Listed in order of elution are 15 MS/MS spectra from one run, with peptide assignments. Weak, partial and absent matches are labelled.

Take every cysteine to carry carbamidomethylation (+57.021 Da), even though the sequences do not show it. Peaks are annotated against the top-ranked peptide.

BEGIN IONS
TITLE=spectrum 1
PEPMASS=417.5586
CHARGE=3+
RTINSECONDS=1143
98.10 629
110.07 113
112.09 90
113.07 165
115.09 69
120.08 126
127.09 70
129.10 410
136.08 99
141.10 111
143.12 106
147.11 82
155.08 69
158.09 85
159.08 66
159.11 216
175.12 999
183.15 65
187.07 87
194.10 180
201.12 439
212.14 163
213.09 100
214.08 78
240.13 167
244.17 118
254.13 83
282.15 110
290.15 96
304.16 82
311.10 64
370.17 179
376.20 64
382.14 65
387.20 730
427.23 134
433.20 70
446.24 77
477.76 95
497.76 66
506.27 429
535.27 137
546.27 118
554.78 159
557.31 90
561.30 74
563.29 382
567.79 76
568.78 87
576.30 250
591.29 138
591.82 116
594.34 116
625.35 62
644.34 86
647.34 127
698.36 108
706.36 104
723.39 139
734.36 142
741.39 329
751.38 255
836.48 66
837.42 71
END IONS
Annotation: 175.12: y1, 290.15: y2, 387.20: y3, 194.10: y3++, 557.31: y5, 644.34: y6, 741.39: y7, 506.27: y9++, 563.29: y10++, 240.13: b2, 751.38: b7, 376.20: b7++, 158.09: y1-NH3, 370.17: y3-NH3, 497.76: y9-NH3++, 554.78: y10-NH3++, 734.36: b7-NH3, 98.10: a1, 212.14: a2, 723.39: a7, 213.09: internal PD, 112.09: imm R-NH3
Peptide call: (+26)-VNNRPSGIPDR (85%)

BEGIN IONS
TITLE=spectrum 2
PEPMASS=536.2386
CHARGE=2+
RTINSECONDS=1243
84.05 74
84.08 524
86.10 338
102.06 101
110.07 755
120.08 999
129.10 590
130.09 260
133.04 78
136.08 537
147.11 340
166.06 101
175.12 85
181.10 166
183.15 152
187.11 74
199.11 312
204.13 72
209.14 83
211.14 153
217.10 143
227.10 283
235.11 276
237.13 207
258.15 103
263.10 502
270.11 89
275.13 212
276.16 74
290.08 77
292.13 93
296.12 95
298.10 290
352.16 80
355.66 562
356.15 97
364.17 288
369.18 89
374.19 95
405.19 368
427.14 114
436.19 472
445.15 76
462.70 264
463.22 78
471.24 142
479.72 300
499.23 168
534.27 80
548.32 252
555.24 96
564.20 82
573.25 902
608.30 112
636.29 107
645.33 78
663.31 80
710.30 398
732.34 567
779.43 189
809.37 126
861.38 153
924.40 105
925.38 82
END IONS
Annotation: 147.11: y1, 276.16: y2, 436.19: y3, 573.25: y4, 710.30: y5, 355.66: y5++, 809.37: y6, 405.19: y6++, 924.40: y7, 462.70: y7++, 263.10: b2, 499.23: b4, 636.29: b5, 129.10: y1-H2O, 130.09: y1-NH3, 258.15: y2-H2O, 555.24: y4-H2O, 235.11: a2, 471.24: a4, 608.30: a5, 209.14: internal VH-CO, 237.13: internal VH, 275.13: internal HH, 290.08: internal CE, 298.10: internal HC, 352.16: internal DVH, 374.19: internal VHH, 427.14: internal HCE, 564.20: internal HHCE, 84.05: imm E-H2O, 84.08: imm K-NH3, 102.06: imm E, 110.07: imm H, 120.08: imm F, 133.04: imm C(cam)
Peptide call: FDVHHCEK (99%)

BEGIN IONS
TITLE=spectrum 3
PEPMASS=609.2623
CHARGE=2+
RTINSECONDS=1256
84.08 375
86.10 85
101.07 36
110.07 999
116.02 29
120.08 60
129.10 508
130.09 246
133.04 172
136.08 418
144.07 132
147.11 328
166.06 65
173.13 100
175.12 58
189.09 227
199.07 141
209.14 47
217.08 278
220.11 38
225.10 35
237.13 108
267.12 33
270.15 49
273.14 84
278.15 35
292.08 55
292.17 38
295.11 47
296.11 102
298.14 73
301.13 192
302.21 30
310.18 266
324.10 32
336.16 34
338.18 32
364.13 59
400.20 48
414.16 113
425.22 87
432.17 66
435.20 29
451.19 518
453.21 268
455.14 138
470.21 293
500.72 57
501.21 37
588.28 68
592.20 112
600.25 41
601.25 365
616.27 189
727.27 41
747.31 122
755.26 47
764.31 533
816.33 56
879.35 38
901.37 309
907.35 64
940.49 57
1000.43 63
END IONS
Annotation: 147.11: y1, 310.18: y2, 470.21: y3, 601.25: y4, 301.13: y4++, 764.31: y5, 901.37: y6, 451.19: y6++, 1000.43: y7, 500.72: y7++, 217.08: b2, 453.21: b4, 616.27: b5, 747.31: b6, 907.35: b7, 129.10: y1-H2O, 130.09: y1-NH3, 292.17: y2-H2O, 199.07: b2-H2O, 298.14: b3-H2O, 435.20: b4-H2O, 189.09: a2, 425.22: a4, 588.28: a5, 879.35: a7, 209.14: internal VH-CO, 237.13: internal VH, 267.12: internal YM-CO, 292.08: internal MC, 295.11: internal YM, 296.11: internal CY-CO, 324.10: internal CY, 338.18: internal TVH, 400.20: internal VHY, 432.17: internal HYM, 455.14: internal YMC, 592.20: internal HYMC, 84.08: imm K-NH3, 110.07: imm H, 133.04: imm C(cam), 136.08: imm Y
Peptide call: DTVHYMCYK picked at isotope +1 (99%)

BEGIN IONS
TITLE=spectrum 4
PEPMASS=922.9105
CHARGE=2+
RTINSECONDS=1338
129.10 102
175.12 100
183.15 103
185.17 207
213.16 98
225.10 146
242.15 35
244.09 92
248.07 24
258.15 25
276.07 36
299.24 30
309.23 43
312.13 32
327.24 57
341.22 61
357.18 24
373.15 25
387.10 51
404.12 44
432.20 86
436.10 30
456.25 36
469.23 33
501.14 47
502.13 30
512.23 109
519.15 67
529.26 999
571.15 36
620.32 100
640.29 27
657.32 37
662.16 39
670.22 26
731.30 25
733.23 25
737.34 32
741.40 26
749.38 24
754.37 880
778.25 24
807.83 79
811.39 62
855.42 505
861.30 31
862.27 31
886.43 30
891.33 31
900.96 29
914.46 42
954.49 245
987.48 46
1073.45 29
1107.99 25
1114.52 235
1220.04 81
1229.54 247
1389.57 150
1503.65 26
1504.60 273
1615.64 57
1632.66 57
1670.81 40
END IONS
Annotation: 175.12: y1, 432.20: y3, 529.26: y4, 657.32: y5, 754.37: y6, 855.42: y7, 954.49: y8, 1114.52: y9, 1229.54: y10, 1389.57: y11, 1504.60: y12, 1632.66: y13, 213.16: b2, 341.22: b3, 456.25: b4, 731.30: b6, 891.33: b7, 512.23: y4-NH3, 640.29: y5-NH3, 737.34: y6-NH3, 1615.64: y13-NH3, 807.83: y13-H2O++, 1073.45: b9-H2O, 185.17: a2, 242.15: internal IQ, 244.09: internal QD, 248.07: internal DC-CO, 276.07: internal DC, 357.18: internal IQD, 404.12: internal QDC, 436.10: internal CN(deam)C, 519.15: internal QDCN(deam)
Peptide call: VIQDCN(deam)CVTPQPPCR (99%)

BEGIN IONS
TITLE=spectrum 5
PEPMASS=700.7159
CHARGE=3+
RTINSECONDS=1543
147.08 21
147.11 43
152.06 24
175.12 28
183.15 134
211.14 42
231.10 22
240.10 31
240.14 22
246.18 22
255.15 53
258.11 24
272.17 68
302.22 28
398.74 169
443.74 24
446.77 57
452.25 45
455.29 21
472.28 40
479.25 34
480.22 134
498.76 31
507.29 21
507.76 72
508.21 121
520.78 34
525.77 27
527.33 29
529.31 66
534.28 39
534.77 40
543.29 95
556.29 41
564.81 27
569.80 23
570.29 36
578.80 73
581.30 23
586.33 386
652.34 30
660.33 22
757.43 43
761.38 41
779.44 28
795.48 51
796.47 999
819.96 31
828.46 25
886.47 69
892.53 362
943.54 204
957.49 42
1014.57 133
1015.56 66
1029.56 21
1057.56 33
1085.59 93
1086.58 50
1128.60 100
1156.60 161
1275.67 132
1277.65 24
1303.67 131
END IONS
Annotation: 175.12: y1, 272.17: y2, 529.31: y5, 586.33: y6, 796.47: y8, 398.74: y8++, 943.54: y9, 472.28: y9++, 1014.57: y10, 527.33: b4, 757.43: b6, 886.47: b7, 443.74: b7++, 507.76: b8++, 543.29: b9++, 1156.60: b10, 578.80: b10++, 1303.67: b11, 652.34: b11++, 255.15: y2-NH3, 779.44: y8-NH3, 498.76: b8-H2O++, 534.28: b9-H2O++, 534.77: b9-NH3++, 569.80: b10-H2O++, 570.29: b10-NH3++, 1128.60: a10, 1275.67: a11, 183.15: internal PL-CO, 211.14: internal PL, 231.10: internal ET, 240.10: internal EQ-H2O, 258.11: internal EQ
Peptide call: KRLETEEQAAFPLGGTVPR picked at isotope +1 (99%)

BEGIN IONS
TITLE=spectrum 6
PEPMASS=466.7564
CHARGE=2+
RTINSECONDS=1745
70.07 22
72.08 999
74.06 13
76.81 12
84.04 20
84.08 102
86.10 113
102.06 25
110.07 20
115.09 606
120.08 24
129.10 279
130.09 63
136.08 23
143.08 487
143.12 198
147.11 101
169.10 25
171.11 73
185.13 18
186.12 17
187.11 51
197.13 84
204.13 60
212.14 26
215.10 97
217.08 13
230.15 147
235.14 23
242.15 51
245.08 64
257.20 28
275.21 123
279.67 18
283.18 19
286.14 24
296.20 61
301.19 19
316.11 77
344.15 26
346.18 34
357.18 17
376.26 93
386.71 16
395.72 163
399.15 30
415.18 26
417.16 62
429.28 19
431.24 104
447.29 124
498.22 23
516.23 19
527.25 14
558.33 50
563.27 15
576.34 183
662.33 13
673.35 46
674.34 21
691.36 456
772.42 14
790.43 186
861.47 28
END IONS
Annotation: 147.11: y1, 275.21: y2, 376.26: y3, 447.29: y4, 576.34: y5, 691.36: y6, 346.18: y6++, 790.43: y7, 395.72: y7++, 861.47: y8, 431.24: y8++, 143.08: b2, 242.15: b3, 357.18: b4, 129.10: y1-H2O, 130.09: y1-NH3, 257.20: y2-H2O, 429.28: y4-H2O, 558.33: y5-H2O, 279.67: y5-H2O++, 673.35: y6-H2O, 772.42: y7-H2O, 386.71: y7-H2O++, 115.09: a2, 143.12: internal AV-CO, 171.11: internal AV, 187.11: internal VD-CO, 212.14: internal TK-H2O, 215.10: internal VD, 217.08: internal DE-CO, 230.15: internal TK, 245.08: internal DE, 283.18: internal ATK-H2O, 286.14: internal AVD, 301.19: internal ATK, 316.11: internal DEA, 344.15: internal VDE, 415.18: internal AVDE, 417.16: internal DEAT, 72.08: imm V, 74.06: imm T, 84.04: imm E-H2O, 84.08: imm K-NH3, 102.06: imm E
Peptide call: AAVDEATKK (99%)

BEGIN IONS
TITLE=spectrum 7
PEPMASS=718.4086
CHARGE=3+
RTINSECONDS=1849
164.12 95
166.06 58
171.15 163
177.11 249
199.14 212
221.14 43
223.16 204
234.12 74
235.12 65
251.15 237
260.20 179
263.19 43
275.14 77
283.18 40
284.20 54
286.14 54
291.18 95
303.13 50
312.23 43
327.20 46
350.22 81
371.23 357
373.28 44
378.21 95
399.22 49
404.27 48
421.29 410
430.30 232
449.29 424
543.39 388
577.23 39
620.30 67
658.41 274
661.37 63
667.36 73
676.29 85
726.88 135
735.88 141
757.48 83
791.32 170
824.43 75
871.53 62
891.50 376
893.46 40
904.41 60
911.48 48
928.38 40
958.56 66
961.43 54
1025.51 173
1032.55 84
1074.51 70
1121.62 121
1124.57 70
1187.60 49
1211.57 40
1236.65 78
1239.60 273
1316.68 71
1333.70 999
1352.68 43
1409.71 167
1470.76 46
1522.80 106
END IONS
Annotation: no assignments
Peptide call: no reliable match

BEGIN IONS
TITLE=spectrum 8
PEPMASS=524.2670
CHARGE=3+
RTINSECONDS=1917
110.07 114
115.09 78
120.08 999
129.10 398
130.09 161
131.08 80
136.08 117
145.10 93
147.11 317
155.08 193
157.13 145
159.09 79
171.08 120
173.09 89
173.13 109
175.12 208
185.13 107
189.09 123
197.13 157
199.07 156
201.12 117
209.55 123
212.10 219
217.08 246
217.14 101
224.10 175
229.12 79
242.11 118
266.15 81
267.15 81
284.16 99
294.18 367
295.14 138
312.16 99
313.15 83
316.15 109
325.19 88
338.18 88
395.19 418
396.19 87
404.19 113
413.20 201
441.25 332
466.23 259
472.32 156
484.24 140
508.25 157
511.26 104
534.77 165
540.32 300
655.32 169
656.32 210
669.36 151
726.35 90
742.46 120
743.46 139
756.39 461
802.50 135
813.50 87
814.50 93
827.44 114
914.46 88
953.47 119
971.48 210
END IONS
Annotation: 147.11: y1, 294.18: y2, 441.25: y3, 540.32: y4, 669.36: y5, 756.39: y6, 827.44: y7, 914.46: y8, 971.48: y9, 534.77: y10++, 217.08: b2, 656.32: b7, 129.10: y1-H2O, 130.09: y1-NH3, 953.47: y9-H2O, 199.07: b2-H2O, 312.16: b3-H2O, 413.20: b4-H2O, 484.24: b5-H2O, 189.09: a2, 145.10: internal TA-CO, 155.08: internal PG, 173.09: internal TA, 173.13: internal SL-CO, 201.12: internal SL, 224.10: internal PGS-H2O, 229.12: internal EV, 242.11: internal PGS, 313.15: internal APGS, 316.15: internal SEV, 120.08: imm F
Peptide call: ESLTAPGSASEVFFK picked at isotope +1 (99%)

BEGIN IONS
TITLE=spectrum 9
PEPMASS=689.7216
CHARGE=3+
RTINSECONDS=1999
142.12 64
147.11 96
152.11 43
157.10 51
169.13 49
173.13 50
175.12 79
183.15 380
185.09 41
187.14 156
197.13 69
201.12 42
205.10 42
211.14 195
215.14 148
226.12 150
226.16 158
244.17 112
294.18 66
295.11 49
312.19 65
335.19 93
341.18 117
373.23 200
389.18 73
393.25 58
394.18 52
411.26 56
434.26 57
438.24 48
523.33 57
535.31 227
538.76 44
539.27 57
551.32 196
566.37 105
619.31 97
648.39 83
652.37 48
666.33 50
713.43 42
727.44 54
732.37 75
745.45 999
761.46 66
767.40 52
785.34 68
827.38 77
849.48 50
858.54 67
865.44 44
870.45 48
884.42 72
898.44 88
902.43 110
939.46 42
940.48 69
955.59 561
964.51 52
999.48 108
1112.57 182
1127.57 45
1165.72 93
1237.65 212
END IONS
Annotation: 147.11: y1, 335.19: y3, 434.26: y4, 535.31: y5, 648.39: y6, 745.45: y7, 373.23: y7++, 955.59: y9, 1165.72: y11, 215.14: b2, 902.43: b8, 999.48: b9, 1112.57: b10, 727.44: y7-H2O, 197.13: b2-H2O, 884.42: b8-H2O, 187.14: a2, 173.13: internal TV-CO, 183.15: internal PL-CO, 201.12: internal TV, 211.14: internal PL, 226.16: internal PK, 294.18: internal PIT-H2O, 312.19: internal PIT, 341.18: internal PKD, 411.26: internal PITV, 551.32: internal PKDPL
Peptide call: LTMN(deam)TPKDPLPLPITVSTK (95%)

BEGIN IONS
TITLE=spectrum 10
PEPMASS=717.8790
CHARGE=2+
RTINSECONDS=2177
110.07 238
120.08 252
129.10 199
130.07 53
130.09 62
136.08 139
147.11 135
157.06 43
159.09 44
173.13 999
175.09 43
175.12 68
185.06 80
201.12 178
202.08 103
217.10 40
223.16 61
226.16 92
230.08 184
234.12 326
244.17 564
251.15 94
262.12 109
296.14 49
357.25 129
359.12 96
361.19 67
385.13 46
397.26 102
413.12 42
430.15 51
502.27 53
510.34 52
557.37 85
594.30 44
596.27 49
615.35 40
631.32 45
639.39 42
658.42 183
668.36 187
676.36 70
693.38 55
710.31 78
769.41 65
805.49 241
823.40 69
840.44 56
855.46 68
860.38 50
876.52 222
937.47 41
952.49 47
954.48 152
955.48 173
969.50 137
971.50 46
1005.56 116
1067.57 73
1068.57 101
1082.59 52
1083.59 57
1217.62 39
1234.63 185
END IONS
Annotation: 147.11: y1, 244.17: y2, 357.25: y3, 557.37: y5, 658.42: y6, 805.49: y7, 876.52: y8, 1005.56: y9, 1234.63: y11, 201.12: b2, 129.10: y1-H2O, 130.09: y1-NH3, 226.16: y2-H2O, 860.38: b8-H2O, 173.13: a2, 202.08: internal N(deam)N-CO, 230.08: internal N(deam)N, 359.12: internal N(deam)NE, 120.08: imm F
Peptide call: SLN(deam)NEAFTSLLPK (60%); else SLNN(deam)EAFTSLLPK (40%)

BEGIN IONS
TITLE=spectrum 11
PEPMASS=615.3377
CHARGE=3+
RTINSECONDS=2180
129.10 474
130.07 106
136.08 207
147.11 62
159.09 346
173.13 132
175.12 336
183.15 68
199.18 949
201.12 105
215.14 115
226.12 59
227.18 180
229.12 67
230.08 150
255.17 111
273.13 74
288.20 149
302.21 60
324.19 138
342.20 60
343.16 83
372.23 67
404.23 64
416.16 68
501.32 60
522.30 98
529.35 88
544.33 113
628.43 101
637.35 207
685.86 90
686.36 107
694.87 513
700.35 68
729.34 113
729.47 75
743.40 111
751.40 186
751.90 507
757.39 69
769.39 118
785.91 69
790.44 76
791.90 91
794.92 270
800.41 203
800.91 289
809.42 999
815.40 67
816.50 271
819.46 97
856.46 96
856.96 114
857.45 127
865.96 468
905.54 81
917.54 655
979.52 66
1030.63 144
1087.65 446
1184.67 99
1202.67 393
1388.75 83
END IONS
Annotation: 175.12: y1, 288.20: y2, 905.54: y8, 1087.65: y10, 544.33: y10++, 1202.67: y11, 1388.75: y12, 751.90: y13++, 809.42: y14++, 865.96: y15++, 227.18: b2, 342.20: b3, 1184.67: y11-H2O, 686.36: y12-NH3++, 800.41: y14-H2O++, 800.91: y14-NH3++, 856.96: y15-H2O++, 857.45: y15-NH3++, 324.19: b3-H2O, 199.18: a2, 173.13: internal TV-CO, 201.12: internal TV, 215.14: internal LT, 229.12: internal LD, 230.08: internal DN, 343.16: internal LDN, 416.16: internal DNW, 159.09: imm W
Peptide call: LLDNWDS(-h2o)LTSTVTKLR (70%)

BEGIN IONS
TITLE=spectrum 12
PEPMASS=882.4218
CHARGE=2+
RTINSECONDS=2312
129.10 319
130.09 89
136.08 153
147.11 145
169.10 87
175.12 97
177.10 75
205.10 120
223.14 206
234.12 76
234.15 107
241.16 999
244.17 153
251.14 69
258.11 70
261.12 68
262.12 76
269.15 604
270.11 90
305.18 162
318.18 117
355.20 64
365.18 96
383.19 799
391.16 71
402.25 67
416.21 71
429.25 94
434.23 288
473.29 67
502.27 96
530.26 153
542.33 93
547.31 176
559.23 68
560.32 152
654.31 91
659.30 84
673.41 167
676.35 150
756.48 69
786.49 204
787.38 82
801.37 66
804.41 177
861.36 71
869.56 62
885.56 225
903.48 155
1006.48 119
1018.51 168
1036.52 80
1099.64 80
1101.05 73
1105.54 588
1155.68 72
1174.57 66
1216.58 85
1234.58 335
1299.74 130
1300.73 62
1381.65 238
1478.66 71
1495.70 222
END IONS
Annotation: 147.11: y1, 234.15: y2, 305.18: y3, 434.23: y4, 547.31: y5, 676.35: y6, 804.41: y7, 903.48: y8, 1018.51: y9, 1105.54: y10, 1234.58: y11, 1381.65: y12, 1495.70: y13, 269.15: b2, 383.19: b3, 530.26: b4, 659.30: b5, 861.36: b7, 129.10: y1-H2O, 130.09: y1-NH3, 416.21: y4-H2O, 787.38: y7-NH3, 1216.58: y11-H2O, 1478.66: y13-NH3, 251.14: b2-H2O, 365.18: b3-H2O, 241.16: a2, 355.20: a3, 502.27: a4, 258.11: internal QE, 262.12: internal NF, 391.16: internal NFE
Peptide call: (+26)-ELNFESDVQEIEASK (90%)

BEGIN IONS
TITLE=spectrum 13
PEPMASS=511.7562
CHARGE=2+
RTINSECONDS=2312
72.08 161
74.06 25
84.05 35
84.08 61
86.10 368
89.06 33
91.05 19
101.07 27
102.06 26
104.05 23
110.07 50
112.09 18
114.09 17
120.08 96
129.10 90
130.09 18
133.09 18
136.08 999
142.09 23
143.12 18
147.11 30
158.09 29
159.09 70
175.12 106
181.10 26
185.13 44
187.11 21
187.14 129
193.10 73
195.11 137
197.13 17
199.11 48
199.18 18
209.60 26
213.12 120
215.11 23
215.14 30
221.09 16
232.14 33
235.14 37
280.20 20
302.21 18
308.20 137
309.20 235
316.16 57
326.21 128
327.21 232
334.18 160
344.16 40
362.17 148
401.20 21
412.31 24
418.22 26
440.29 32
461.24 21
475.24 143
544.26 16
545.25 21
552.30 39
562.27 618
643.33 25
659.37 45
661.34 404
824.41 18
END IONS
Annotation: 175.12: y1, 232.14: y2, 418.22: y3, 475.24: y4, 562.27: y5, 661.34: y6, 824.41: y7, 142.09: b1, 199.11: b2, 362.17: b3, 461.24: b4, 158.09: y1-NH3, 215.11: y2-NH3, 401.20: y3-NH3, 544.26: y5-H2O, 545.25: y5-NH3, 643.33: y6-H2O, 181.10: b2-H2O, 344.16: b3-H2O, 114.09: a1, 334.18: a3, 187.11: internal VS, 193.10: internal GY-CO, 221.09: internal GY, 72.08: imm V, 86.10: imm L/I, 112.09: imm R-NH3, 136.08: imm Y, 159.09: imm W
Peptide call: (fo)-IGYVSGWGR (90%)

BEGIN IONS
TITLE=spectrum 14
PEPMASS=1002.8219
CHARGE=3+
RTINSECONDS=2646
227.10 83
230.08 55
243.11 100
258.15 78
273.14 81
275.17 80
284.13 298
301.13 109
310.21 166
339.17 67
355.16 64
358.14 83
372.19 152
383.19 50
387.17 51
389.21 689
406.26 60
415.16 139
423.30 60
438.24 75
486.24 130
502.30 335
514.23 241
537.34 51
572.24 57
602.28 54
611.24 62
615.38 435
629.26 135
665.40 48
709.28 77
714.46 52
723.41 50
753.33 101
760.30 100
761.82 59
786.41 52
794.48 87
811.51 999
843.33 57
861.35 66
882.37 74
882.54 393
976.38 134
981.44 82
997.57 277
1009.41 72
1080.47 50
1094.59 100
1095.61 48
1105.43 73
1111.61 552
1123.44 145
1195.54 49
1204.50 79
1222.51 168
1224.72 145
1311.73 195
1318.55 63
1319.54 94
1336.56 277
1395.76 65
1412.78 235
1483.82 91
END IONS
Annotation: 275.17: y2, 389.21: y3, 502.30: y4, 615.38: y5, 714.46: y6, 811.51: y7, 406.26: y7++, 882.54: y8, 997.57: y9, 1111.61: y10, 1311.73: y12, 1412.78: y13, 1483.82: y14, 284.13: b3, 415.16: b4, 514.23: b5, 629.26: b6, 760.30: b7, 861.35: b8, 976.38: b9, 1123.44: b10, 1222.51: b11, 1336.56: b12, 258.15: y2-NH3, 372.19: y3-NH3, 794.48: y7-NH3, 1094.59: y10-NH3, 1395.76: y13-NH3, 843.33: b8-H2O, 1105.43: b10-H2O, 1204.50: b11-H2O, 1318.55: b12-H2O, 1319.54: b12-NH3, 387.17: a4, 486.24: a5, 227.10: internal PE, 230.08: internal ND, 243.11: internal NQ, 273.14: internal NW-CO, 301.13: internal NW, 310.21: internal PVL, 358.14: internal PEM, 383.19: internal DAPV, 423.30: internal PVLI, 537.34: internal PVLIN, 572.24: internal PEMVD, 665.40: internal PVLINQ
Peptide call: GPEMVDMTDFVNWATSLNDAPVLINQK picked at isotope +1 (99%)

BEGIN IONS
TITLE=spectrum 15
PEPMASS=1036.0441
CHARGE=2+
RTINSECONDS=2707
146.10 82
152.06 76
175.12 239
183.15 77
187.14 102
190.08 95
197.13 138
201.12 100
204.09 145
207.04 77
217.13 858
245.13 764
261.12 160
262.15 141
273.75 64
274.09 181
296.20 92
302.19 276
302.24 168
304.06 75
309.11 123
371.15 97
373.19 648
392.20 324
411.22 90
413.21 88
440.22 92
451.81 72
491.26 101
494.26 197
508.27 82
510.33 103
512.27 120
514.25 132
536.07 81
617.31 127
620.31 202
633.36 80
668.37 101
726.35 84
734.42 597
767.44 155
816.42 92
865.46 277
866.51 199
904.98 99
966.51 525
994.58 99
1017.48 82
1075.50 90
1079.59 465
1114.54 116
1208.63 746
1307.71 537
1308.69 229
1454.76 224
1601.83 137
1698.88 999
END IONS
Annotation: 175.12: y1, 734.42: y6, 865.46: y7, 966.51: y8, 1079.59: y9, 1208.63: y10, 1307.71: y11, 1454.76: y12, 1601.83: y13, 1698.88: y14, 245.13: b2, 373.19: b3, 617.31: b5, 904.98: y15-H2O++, 217.13: a2, 392.20: internal PFF, 491.26: internal PFFV, 620.31: internal PFFVE
Peptide call: (+26)-AFQPFFVELTMPYSVIR (85%)

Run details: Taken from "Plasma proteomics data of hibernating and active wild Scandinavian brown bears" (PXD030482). The origin of the sample is Ursus arctos arctos. Recorded for this sample: material: blood plasma (EDTA); extract: 50K MWCO filter permeate. Cleavage enzyme: trypsin. Instrument and fragmentation method: Q Exactive HF, HCD.